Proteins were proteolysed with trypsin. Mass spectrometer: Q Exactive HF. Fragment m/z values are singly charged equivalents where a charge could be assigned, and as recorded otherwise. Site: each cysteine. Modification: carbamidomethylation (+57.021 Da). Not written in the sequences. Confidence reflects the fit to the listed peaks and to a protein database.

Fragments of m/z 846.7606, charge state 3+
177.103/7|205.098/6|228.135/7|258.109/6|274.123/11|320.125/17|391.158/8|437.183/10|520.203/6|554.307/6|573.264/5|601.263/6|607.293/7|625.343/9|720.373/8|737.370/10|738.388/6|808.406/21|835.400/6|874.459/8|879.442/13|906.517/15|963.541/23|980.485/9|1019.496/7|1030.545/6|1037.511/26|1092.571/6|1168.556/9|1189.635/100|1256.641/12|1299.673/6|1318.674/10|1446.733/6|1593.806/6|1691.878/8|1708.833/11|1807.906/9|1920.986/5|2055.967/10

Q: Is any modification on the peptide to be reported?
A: No, none to report.

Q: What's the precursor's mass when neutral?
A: 2537.260 Da, i.e. (m/z − 1.00728) × 3.

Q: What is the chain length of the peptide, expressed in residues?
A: Peptide length = 23 residues.

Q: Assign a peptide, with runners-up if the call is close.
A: LNENFLVDFGAEPEGPALAHELR
Conf.: 99%

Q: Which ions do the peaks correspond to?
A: internal FG-28 (177.103) | internal FG (205.098) | b2 (228.135) | internal GAE (258.109) | internal DFG (320.125) | y4 (554.307) | b5-17 (601.263) | y5 (625.343) | y8 (906.517) | y9 (963.541) | y11 (1189.635) | y12 (1318.674) | y14 (1446.733) | y15 (1593.806) | y16 (1708.833) | y17 (1807.906) | y18 (1920.986)

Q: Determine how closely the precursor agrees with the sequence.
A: Using the theoretical m/z of 846.7590, one obtains an error of +1.9 ppm.